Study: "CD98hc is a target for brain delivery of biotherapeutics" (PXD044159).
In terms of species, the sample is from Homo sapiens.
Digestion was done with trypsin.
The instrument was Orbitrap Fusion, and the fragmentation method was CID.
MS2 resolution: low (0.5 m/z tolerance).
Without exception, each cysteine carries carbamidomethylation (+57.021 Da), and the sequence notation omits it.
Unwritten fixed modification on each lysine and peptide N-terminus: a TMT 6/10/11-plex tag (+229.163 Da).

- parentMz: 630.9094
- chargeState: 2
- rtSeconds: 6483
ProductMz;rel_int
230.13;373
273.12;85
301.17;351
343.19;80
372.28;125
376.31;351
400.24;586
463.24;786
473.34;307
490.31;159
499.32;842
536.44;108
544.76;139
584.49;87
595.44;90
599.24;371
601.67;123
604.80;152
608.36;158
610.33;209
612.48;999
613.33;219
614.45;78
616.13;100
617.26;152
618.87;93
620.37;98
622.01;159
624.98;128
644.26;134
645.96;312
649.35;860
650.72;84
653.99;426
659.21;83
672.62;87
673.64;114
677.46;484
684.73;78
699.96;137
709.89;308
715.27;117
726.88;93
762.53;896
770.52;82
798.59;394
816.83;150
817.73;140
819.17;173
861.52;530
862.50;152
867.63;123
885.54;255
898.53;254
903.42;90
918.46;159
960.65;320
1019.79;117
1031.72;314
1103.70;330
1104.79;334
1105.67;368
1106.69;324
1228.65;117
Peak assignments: 273.12 (a1) | 301.17 (b1) | 372.28 (a2) | 376.31 (y1) | 400.24 (b2) | 463.24 (y2) | 499.32 (b3) | 612.48 (b4) | 613.33 (b4+i) | 622.01 (parent-H2O^2) | 649.35 (y3) | 762.53 (y4) | 770.52 (a5) | 798.59 (b5) | 861.52 (y5) | 862.50 (y5+i) | 885.54 (b6) | 960.65 (y6)
Candidate: AVVLWSK - very strong
Modifications: only the fixed ones
Elemental formula: C55[13C]8H103N11[15N]2O13
Precursor error: +2.8 ppm
Explained intensity: 49%
Bonds covered: 6 of 6
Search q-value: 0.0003
Source protein: Contactin-2 (CNTN2, Q02246)
Residues the ladder does not order: none